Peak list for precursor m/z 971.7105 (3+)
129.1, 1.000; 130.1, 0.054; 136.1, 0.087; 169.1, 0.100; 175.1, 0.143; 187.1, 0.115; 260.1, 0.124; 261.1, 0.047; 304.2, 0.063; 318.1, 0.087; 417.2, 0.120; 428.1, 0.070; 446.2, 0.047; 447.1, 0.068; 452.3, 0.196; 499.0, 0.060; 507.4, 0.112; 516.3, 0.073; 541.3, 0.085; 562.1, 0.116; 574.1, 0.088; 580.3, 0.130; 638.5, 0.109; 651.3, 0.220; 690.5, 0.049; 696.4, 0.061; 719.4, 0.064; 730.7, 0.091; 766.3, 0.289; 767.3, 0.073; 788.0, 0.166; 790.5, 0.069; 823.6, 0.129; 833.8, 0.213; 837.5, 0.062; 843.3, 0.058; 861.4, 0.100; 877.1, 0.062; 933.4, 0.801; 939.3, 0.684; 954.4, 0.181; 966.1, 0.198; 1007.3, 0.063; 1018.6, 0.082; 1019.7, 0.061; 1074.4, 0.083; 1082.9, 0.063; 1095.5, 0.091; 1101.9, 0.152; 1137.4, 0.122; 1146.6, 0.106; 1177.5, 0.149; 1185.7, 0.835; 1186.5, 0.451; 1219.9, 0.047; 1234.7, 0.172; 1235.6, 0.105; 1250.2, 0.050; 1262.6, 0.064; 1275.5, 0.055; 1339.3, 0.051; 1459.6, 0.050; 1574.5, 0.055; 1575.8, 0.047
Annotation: y1 (175.1), y2 (304.2), y3 (417.2), y4 (580.3), y5 (651.3), y6 (766.3), y7++ (452.3), y8++ (516.3), y9 (1146.6), y9++ (574.1), y10 (1275.5), y10++ (638.5), y20++ (1234.7), b2 (187.1), b3 (318.1), b4 (446.2), b9 (1007.3), b18++ (1074.4), y12-H3PO4 (1459.6), y13-H3PO4 (1574.5), y13-H3PO4++ (788.0), y18-H3PO4++ (1101.9), y19-H3PO4++ (1137.4), b2-H2O (169.1), b4-H2O (428.1), b19-H3PO4++ (1082.9), y20+++ or y14-H3PO4++ (823.6), y20-H3PO4++ or y19++ (1185.7), precursor-H3PO4+++ (939.3), Y immonium (136.1), y6 iso1 (767.3)
Sequence: EGMKPAYDDYADS(+79.97)DEDQHDAYLER, good
Molecular formula: C119H170N31O51PS
Calculated mass: 2912.1120 Da
Error: -0.8 ppm
Share of listed intensity explained: 49%
Precursor neutral mass: 2912.110 Da

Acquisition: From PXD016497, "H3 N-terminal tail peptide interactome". The sample was prepared from Xenopus laevis. Conditions of this sample: material: egg extract; extract: biotinylated H3.3 N-terminal tail peptide pull-down, streptavidin beads. Proteins were digested with trypsin. For these measurements the instrument was Orbitrap Fusion and fragmentation was done by HCD. Fragment m/z values are accurate only to about 0.5.